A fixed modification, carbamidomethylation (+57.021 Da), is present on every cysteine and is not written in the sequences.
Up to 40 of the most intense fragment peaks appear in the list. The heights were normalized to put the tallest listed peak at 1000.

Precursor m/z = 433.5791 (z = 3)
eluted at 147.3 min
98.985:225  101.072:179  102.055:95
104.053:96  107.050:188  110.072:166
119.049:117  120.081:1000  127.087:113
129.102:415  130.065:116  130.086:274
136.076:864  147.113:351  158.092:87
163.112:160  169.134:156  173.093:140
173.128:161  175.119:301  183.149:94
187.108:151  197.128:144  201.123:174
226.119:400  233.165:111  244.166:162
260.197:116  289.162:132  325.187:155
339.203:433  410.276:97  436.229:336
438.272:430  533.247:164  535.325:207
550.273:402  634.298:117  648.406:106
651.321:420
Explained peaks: 175.119 y1; 289.162 y2; 436.229 y3; 550.273 y4; 651.321 y5; 197.128 b2; 325.187 b3; 438.272 b4; 535.325 b5; 648.406 b6; 158.092 y1-17; 533.247 y4-17; 634.298 y5-17; 169.134 a2; 410.276 a4; 226.119 internal-PQ; 339.203 internal-PQL; 101.072 immonium Q; 120.081 immonium F
Putative peptide: VPQLPITNFNR (confidence 99%)
Modifications: none
Monoisotopic mass: 1297.7143 Da
Precursor error: +0.9 ppm
Cleavages seen: 9 of 10
Species: Homo sapiens

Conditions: The biological material was derived from Homo sapiens. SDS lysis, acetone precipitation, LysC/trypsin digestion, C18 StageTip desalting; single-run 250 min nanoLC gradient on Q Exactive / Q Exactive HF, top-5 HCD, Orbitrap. Conditions of this sample: material: cell line; strain: COV318. Enzyme: trypsin. Fragmentation = HCD.